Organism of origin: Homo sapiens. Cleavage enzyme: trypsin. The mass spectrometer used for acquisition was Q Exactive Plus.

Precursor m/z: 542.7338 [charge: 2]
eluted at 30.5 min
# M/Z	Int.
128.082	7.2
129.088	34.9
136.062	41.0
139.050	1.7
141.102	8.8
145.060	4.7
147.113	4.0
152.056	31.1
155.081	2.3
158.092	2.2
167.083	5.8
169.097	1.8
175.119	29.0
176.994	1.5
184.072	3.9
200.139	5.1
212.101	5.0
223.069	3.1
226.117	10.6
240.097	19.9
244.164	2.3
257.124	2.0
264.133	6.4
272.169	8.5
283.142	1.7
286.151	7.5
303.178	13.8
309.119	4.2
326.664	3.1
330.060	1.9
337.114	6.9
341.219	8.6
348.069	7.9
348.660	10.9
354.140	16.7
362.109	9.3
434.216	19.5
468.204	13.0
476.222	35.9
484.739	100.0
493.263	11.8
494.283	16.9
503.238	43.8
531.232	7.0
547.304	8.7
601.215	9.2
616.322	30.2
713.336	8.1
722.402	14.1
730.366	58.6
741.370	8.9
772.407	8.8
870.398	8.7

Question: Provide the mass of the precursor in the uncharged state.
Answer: 1083.453 Da, obtained as 2 × (m/z − 1.00728).

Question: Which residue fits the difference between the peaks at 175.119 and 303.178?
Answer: Spacing 128.059 -> glutamine (Q), residue mass 128.059.

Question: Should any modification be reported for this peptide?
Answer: Yes. What should be reported: phosphorylation on S5.

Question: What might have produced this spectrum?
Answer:
#1 QQNIS[+79.9663]MQR | firm

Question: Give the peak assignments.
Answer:
  175.12 y1
  303.18 y2
  434.22 y3
  601.22 y4
  257.12 b2
  158.09 y1-17
  286.15 y2-17
  503.24 y4-98
  616.32 y5-98
  730.37 y6-98
  240.10 b2-17
  354.14 b3-17

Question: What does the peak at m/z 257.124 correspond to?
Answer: m/z: 257.124 | Ion: b2 | Description: the first 2 residues (QQ), charge 1+

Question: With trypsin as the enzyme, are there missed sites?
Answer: The peptide contains none.

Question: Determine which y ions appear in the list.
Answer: y1, y2, y3 and y4.

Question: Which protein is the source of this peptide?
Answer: Pericentriolar material 1 protein (PCM1, Q15154), residues 973 to 980.